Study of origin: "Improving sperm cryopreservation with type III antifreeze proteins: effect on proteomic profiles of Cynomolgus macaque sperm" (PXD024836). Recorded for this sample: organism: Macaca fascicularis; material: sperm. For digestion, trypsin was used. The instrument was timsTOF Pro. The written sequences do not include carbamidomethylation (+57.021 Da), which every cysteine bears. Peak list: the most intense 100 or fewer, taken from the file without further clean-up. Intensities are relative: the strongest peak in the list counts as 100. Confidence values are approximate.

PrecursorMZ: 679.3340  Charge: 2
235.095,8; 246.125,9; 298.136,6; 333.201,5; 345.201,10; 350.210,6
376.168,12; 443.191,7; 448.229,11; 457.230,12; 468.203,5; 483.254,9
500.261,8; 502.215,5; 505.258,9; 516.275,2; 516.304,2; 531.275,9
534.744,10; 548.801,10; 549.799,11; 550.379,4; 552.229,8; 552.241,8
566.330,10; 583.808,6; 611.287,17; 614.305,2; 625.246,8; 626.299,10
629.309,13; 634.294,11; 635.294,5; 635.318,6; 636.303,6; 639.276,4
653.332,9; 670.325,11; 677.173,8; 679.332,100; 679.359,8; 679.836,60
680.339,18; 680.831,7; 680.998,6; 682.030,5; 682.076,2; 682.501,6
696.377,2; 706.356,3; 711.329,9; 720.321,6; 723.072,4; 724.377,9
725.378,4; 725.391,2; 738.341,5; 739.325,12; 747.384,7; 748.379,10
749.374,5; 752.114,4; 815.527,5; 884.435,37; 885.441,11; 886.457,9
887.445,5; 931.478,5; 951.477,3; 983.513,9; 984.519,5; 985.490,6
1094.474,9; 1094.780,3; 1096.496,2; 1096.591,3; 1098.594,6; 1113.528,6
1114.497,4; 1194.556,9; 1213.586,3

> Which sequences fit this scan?
TCLVHIEGDSVK
Confidence: near certain

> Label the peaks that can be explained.
y4+	448.229
y9-H2O++	483.254
y5+	505.258
y10++	548.801
b5+	611.287
y6+	634.294
y6+ isotope	635.294
p-H2O++	670.325
a6+	696.377
b6-H2O+	706.356
b6+	724.377
b6+ isotope	725.378
y7+	747.384
y8+	884.435
y8+ isotope	885.441
y9+	983.513
y9+ isotope	984.519
b10-H2O+	1094.474
y10+	1096.591

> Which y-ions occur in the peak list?
y4, y5, y6, y7, y8, y9 and y10.

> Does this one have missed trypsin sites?
No.

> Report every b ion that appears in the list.
b5 and b6.

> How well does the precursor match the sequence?
Using the theoretical m/z of 679.3427, one obtains an error of -12.7 ppm.